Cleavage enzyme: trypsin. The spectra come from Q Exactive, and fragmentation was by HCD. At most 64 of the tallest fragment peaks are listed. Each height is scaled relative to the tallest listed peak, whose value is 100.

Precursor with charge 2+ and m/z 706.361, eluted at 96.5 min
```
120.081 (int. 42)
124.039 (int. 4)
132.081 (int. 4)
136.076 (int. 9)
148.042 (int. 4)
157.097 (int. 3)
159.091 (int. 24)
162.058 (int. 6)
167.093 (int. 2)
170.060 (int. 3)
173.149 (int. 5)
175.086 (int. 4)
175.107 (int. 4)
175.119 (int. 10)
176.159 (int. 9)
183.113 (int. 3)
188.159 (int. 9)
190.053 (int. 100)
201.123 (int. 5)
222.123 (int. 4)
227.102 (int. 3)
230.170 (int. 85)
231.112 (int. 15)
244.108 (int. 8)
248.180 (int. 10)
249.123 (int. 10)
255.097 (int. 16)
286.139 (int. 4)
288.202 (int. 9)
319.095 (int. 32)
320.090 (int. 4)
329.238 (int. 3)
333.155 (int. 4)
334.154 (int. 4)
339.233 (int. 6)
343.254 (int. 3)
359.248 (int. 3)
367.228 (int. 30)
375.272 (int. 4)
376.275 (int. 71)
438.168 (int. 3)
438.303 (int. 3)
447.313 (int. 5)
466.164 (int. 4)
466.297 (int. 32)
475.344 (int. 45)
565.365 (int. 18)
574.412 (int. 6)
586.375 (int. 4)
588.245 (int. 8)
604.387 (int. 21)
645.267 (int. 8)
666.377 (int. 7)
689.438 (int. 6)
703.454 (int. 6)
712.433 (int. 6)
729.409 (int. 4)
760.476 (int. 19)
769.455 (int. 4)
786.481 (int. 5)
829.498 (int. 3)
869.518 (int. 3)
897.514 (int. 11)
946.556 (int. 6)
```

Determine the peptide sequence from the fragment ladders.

Converting the precursor at m/z 706.361 (2+) to neutral mass gives 1410.707 Da.

Stepping through the y ions from the C-terminus, beginning from water plus a proton (19.018):
y1 376.275: +357.257 = K(+229.16)
y2 475.344: +99.069 = V
y3 604.387: +129.043 = E
y4 703.454: +99.067 = V
y5 760.476: +57.022 = G
y6 946.556: +186.080 = W
Spacing between the final y ion and MH+: 465.16 = an unassigned stretch

b series read N-terminus first; origin at a proton (1.007):
b1 190.053: +189.046 = M(+15.99) with the terminal +42.01
b2 319.095: +129.042 = E
b3 466.164: +147.069 = F

Match = (ac)-M(ox)EFWGVEVK(tmt), mass (calc.) = 1410.706 Da.

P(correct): 0.99
Assigned peaks: immonium F 120.081, int. GV 157.097, immonium W 159.091, a1 162.058, b1 190.053, intact tag 230.170, int. WG 244.108, b2-CH4SO 255.097, int. GVE 286.139, b2 319.095, int. FW 334.154, y1-NH3 359.248, y1 376.275, a3 438.168, b3 466.164, y2 475.344, y3-H2O 586.375, b4-CH4SO 588.245, y3 604.387, b5-CH4SO 645.267, y4 703.454, y5 760.476, y6 946.556